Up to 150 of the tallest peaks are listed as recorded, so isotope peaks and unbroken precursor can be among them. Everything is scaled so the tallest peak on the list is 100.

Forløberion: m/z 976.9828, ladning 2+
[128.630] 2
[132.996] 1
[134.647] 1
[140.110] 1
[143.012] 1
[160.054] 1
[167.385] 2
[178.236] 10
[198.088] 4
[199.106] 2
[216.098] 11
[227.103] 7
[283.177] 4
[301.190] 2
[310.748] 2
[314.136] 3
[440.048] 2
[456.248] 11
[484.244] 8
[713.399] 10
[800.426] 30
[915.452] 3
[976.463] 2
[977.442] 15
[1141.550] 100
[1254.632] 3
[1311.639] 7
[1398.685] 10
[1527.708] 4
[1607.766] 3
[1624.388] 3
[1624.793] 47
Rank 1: GASLPESGLPEDSPPSSLGR
Conf.: high
PTMs: none
Molecular formula: C82H133N23O32
Calculated monoisotopic mass: 1951.9487 Da
Bond coverage: 9 of 19
Protein: Active breakpoint cluster region-related protein (LOC113499010, A0A7E5W3B9)
Position in protein: 252-271
Taxon: Trichoplusia ni
Order not fixed by the main ion series: G1-S3, P5-E6, P10-E11, P14-R20
Assignments: 198.09 is b(3)-H2O | 199.11 is internal-PE-CO | 216.10 is b(3) | 227.10 is internal-PE | 314.14 is internal-PES | 713.40 is y(7) | 800.43 is y(8) | 915.45 is y(9) | 1141.55 is y(11) | 1254.63 is y(12) | 1311.64 is y(13) | 1398.69 is y(14) | 1607.77 is y(16)-NH3 | 1624.79 is y(16)

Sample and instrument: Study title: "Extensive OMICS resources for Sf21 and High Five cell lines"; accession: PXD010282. Species in the dataset: Spodoptera frugiperda and Trichoplusia ni. The sample: strain: High Five; material: cells; extract: tryptic peptides, high pH reversed-phase prefractionated; method: MaxQuant Andromeda peak list, HCD FTMS. The protease used was trypsin. Where isotope peaks gave a fragment's charge, it was converted to its singly charged m/z.